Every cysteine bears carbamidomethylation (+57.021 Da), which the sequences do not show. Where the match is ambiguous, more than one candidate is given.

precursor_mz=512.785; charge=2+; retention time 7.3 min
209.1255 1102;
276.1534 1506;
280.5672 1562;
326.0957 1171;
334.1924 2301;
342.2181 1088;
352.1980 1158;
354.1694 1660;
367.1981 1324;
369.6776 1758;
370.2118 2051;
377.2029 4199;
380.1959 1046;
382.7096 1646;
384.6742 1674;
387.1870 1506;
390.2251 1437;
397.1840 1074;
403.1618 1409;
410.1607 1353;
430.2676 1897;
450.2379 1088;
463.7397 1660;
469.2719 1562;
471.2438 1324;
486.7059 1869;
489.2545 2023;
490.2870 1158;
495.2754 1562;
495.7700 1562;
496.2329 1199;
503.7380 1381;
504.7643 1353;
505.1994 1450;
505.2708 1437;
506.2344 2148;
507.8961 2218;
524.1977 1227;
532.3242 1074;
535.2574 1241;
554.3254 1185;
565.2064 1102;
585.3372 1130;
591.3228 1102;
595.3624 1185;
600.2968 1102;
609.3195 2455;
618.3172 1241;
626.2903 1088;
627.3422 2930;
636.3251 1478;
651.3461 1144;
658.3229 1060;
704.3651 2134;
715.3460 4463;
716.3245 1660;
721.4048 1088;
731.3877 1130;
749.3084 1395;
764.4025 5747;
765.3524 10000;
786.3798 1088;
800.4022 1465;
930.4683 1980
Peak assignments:
y2: 276.1534
y3: 377.2029
y6++: 382.7096
y4: 490.2870
y5: 627.3422
b6-H2O: 731.3877
y6: 764.4025
Proposed peptide: IFHHLTEK, probability 0.99
Modifications: none | Calculated monoisotopic mass: 1023.5502 Da | Intensity explained: 16% | Bond coverage: 5 of 7 | Neutral mass: 1023.555 Da | Residues whose order the peaks leave open: I1-F2, E7-K8

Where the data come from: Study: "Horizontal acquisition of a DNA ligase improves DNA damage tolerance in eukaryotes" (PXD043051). Sample origin: Adineta vaga. Recorded for this sample: material: whole animal soluble protein extract. The protein sample was treated with trypsin for digestion. Instrument = timsTOF Pro.